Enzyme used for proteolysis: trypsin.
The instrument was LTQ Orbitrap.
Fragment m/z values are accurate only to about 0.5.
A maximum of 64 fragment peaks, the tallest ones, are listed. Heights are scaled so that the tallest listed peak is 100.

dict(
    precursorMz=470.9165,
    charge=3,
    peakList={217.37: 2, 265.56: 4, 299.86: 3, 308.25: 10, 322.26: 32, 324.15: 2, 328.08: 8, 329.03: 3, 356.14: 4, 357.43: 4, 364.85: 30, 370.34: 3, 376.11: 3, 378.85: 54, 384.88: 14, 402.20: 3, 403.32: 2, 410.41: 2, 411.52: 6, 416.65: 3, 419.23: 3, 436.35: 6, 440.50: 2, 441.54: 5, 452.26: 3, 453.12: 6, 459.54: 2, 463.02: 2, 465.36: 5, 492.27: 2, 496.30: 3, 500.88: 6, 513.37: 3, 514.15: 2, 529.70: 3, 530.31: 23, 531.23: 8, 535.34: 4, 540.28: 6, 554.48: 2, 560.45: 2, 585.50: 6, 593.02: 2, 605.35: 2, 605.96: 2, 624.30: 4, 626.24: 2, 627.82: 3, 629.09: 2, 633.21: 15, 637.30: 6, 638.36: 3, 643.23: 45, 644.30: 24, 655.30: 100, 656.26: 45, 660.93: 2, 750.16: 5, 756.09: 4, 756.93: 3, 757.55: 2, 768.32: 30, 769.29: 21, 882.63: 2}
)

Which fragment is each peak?
540.28 -> y4, 655.30 -> y5 +D, 328.08 -> y5²⁺, 768.32 -> y6 +L, 384.88 -> y6²⁺, 402.20 -> b3 +KLC[+57.0215], 530.31 -> b4 +Q, 643.23 -> b5 +L, 322.26 -> b5²⁺, 378.85 -> b6²⁺ +L, 436.35 -> b7²⁺ +D, 500.88 -> b8²⁺ +E, 637.30 -> y5-H2O, 531.23 -> b4 M+1, 644.30 -> b5 M+1, 656.26 -> y5 M+1

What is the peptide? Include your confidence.
KLC[+57.0215]QLLDEYTK 0.99

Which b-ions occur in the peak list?
b3, b4, b5, b6, b7 and b8.